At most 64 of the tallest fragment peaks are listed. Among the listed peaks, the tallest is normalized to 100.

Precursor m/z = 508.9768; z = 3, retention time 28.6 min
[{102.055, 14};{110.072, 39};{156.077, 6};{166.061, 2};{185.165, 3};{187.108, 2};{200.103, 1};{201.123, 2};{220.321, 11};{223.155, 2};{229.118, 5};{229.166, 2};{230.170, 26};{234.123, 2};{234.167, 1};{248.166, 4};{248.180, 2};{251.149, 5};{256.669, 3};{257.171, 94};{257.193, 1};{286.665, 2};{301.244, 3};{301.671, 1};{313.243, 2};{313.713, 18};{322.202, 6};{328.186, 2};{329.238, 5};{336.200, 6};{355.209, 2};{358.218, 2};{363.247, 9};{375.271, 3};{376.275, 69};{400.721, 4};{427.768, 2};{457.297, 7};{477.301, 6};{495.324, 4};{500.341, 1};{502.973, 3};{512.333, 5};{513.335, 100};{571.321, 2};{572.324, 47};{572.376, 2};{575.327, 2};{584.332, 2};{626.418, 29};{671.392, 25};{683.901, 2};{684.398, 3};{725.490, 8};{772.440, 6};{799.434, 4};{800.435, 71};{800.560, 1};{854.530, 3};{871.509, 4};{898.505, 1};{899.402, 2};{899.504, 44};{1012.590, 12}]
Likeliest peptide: (+229.16)-VQDVEVIHK(+229.16) (0.99)
Modified residues: a TMT 6/10/11-plex tag on the N-terminus and a TMT 6/10/11-plex tag on K9; Chemical formula: C63[13C]8H119N15[15N]2O19; Theoretical neutral mass: 1523.9077 Da; Share of listed intensity explained: 88%; Cleavages seen: 8 of 8; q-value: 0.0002; Source protein: N-acetyltransferase (DQK91_07260, A0A6P1ZIR3); Species: Oceanidesulfovibrio marinus; Neutral mass: 1523.909 Da; Order taken from the database: none
Fragment annotation: 102.055 -> imm E | 110.072 -> imm H | 201.123 -> internal VE-28 | 223.155 -> internal IH-28 | 229.118 -> internal VE | 230.170 -> whole tag | 251.149 -> internal IH | 257.171 -> y2^2 | 301.244 -> a1 | 313.713 -> y3^2 | 328.186 -> internal VEV | 329.238 -> b1 | 363.247 -> y4^2 | 376.275 -> y1 | 427.768 -> y5^2 | 457.297 -> b2 | 477.301 -> y6^2 | 495.324 -> y2-18 | 502.973 -> precursor-18^3 | 513.335 -> y2 | 572.324 -> b3 | 575.327 -> b8^2 | 626.418 -> y3 | 671.392 -> b4 | 725.490 -> y4 | 772.440 -> a5 | 800.435 -> b5 | 854.530 -> y5 | 871.509 -> a6 | 899.504 -> b6 | 1012.590 -> b7

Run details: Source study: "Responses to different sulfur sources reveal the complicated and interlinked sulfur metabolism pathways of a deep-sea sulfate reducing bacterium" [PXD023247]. The sample under study is from Oceanidesulfovibrio marinus. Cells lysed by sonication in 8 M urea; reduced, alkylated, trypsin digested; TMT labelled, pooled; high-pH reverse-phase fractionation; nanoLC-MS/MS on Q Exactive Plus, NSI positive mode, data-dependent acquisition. Sample conditions: run type: fraction series; strain: CS1; material: cells. Digested with trypsin. The mass spectrometer used was Q Exactive Plus, with HCD as the fragmentation method.